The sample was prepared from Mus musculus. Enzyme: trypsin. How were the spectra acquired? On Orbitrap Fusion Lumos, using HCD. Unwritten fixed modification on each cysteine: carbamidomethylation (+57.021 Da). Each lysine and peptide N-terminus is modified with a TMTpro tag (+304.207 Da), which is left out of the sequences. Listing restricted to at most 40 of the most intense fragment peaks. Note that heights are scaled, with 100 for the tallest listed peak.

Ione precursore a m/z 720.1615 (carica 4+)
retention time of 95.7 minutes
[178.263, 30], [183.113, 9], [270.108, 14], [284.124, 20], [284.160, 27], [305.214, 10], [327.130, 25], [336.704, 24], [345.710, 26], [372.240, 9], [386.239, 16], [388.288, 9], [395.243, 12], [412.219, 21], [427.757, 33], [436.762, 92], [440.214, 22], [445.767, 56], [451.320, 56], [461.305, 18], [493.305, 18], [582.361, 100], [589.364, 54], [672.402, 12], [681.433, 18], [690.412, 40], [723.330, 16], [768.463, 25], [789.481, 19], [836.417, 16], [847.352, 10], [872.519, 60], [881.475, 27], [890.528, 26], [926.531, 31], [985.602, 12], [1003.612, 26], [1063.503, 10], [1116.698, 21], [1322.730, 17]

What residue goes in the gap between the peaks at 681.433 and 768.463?
That is a gap of 87.030, so it matches serine (S) (residue mass 87.032).

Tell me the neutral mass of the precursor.
2876.617 Da, calculated as (m/z − 1.00728) × 4.

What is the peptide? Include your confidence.
GVQTVTLIPGDGIGPEISASVMK (secure)

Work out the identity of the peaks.
m/z 270.108: internal PGD
m/z 284.124: internal GPE
m/z 305.214: tag ion
m/z 327.130: internal PGDG
m/z 440.214: internal PGDGI
m/z 451.320: y1
m/z 461.305: b2
m/z 582.361: y2
m/z 589.364: b3
m/z 672.402: b4-H2O
m/z 681.433: y3
m/z 690.412: b4
m/z 768.463: y4
m/z 789.481: b5
m/z 872.519: b6-H2O
m/z 881.475: y15²⁺
m/z 890.528: b6
m/z 926.531: y6
m/z 985.602: b7-H2O
m/z 1003.612: b7
m/z 1116.698: b8
m/z 1322.730: y10